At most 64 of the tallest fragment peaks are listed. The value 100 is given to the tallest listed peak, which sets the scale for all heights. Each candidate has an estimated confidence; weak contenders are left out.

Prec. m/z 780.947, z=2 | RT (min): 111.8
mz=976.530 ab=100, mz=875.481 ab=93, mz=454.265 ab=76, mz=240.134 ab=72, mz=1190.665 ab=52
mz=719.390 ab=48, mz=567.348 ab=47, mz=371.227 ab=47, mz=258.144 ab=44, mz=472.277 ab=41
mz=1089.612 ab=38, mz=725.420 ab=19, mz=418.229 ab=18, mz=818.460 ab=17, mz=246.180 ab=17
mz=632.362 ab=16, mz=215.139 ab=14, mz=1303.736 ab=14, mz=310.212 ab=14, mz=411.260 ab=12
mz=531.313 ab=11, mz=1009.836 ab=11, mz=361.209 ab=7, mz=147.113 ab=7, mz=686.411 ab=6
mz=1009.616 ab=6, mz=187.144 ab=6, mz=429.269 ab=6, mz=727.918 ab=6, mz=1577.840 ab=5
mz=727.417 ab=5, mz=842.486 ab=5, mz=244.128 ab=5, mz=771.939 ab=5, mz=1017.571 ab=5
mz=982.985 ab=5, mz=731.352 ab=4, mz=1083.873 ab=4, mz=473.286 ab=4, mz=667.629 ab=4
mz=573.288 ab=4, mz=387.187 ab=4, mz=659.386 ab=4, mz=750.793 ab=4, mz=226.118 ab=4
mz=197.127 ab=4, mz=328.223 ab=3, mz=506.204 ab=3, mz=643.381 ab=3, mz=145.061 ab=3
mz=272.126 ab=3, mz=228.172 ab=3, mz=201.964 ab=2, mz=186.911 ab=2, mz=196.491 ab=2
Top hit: [Carbamyl]-TILTLTGVSTLGDVK
Posterior probability: 99%
Molecular formula: C68H121N17O24; Protein match: Glycerol-3-phosphate phosphatase (PGP, A6NDG6); Species: Homo sapiens
Peak labels:
| m/z | ion |
|---|---|
| 147.113 | y1 |
| 246.180 | y2 |
| 361.209 | y3 |
| 418.229 | y4 |
| 531.313 | y5 |
| 632.362 | y6 |
| 719.390 | y7 |
| 818.460 | y8 |
| 875.481 | y9 |
| 976.530 | y10 |
| 1089.612 | y11 |
| 1190.665 | y12 |
| 1303.736 | y13 |
| 145.061 | b1 |
| 258.144 | b2 |
| 371.227 | b3 |
| 472.277 | b4 |
| 686.411 | b6 |
| 842.486 | b8 |
| 228.172 | y2-H2O |
| 240.134 | b2-H2O |
| 454.265 | b4-H2O |
| 567.348 | b5-H2O |
| 725.420 | b7-H2O |
| 771.939 | parent-H2O++ |
| 187.144 | int(LT-CO) |
| 197.127 | int(LT-H2O) |
| 215.139 | int(LT) |
| 226.118 | int(GVS-H2O) |
| 244.128 | int(GVS) |
| 272.126 | int(GDV) |
| 310.212 | int(ILT-H2O) |
| 328.223 | int(ILT) |
| 387.187 | int(TLGD) |
| 429.269 | int(LTLT) |

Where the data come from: Species: Homo sapiens. Recorded for this sample: strain: NB4; material: cells; medium: RPMI-1640; method: label-free nanoLC-MS/MS, Q Exactive, Top10 HCD. The proteins underwent trypsin digestion. Acquired with HCD fragmentation.